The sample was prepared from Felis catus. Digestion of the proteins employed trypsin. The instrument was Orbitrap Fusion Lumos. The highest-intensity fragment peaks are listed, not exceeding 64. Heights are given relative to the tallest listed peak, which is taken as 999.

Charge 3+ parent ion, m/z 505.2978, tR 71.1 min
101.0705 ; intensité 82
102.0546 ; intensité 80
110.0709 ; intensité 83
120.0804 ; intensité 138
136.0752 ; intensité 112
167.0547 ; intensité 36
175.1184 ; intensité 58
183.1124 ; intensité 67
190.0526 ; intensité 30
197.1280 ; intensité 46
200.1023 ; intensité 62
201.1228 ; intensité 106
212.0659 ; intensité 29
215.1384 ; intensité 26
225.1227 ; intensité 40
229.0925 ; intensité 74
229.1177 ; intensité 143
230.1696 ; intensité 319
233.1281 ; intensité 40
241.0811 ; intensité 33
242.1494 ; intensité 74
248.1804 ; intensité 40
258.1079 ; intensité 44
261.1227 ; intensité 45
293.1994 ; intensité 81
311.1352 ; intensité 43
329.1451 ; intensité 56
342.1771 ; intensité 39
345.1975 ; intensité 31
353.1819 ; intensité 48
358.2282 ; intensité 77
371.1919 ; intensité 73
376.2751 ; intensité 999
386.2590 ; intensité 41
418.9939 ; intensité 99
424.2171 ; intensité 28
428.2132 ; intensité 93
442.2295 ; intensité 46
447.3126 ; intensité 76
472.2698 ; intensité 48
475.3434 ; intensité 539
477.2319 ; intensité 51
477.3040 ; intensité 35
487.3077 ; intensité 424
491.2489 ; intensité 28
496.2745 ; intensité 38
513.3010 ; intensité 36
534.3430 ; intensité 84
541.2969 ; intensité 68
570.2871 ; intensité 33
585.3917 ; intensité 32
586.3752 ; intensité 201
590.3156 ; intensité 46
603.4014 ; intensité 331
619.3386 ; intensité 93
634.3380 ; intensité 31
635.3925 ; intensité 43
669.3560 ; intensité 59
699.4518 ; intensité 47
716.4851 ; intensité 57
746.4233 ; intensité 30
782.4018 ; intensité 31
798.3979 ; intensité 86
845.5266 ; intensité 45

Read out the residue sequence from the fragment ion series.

Precursor m/z 505.2978, charge 3+, neutral mass 1512.872 Da.

Starting from water plus a proton (19.018), the y series reads from the C-terminus:
y1 376.2751: +357.2573 = K(+229.16)
y2 475.3434: +99.0683 = V
y3 603.4014: +128.0580 = Q
y4 716.4851: +113.0837 = L/I
y5 845.5266: +129.0415 = E
Last y ion to MH+: 668.35 = a gap of unknown composition

b ladder as read from the N-terminus, with a proton (1.007) as the base:
b2 229.1177: +228.1104 = possibly D + L/I, or E + V, or M + P
b4 428.2132: +199.0955 = possibly A + Q
b5 541.2969: +113.0837 = L/I
b6 669.3560: +128.0591 = Q
b7 798.3979: +129.0419 = E

Partial sequence: [228.1104][199.0955]LQELQVK[TMT6plex]. I and L are not distinguished.

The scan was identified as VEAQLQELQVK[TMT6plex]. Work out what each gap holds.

228.1104 Da is VE, whose residues add up to 228.111.
199.0955 Da is AQ, whose residues add up to 199.096.
The whole peptide comes to 1512.871 Da, against 1512.872 measured.

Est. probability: 99%
Fragment annotation:
Q immonium	101.0705
E immonium	102.0546
internal-AQ	200.1023
a2+	201.1228
b2+	229.1177
tag ion	230.1696
internal-QL	242.1494
internal-QE	258.1079
internal-EAQ-H2O	311.1352
internal-EAQ	329.1451
internal-LQE-H2O	353.1819
internal-LQE	371.1919
y1+	376.2751
b4+	428.2132
internal-EAQL	442.2295
y2+	475.3434
a5+	513.3010
b5+	541.2969
y3-H2O+	585.3917
y3-NH3+	586.3752
y3+	603.4014
b6+	669.3560
y4-NH3+	699.4518
y4+	716.4851
b7+	798.3979
y5+	845.5266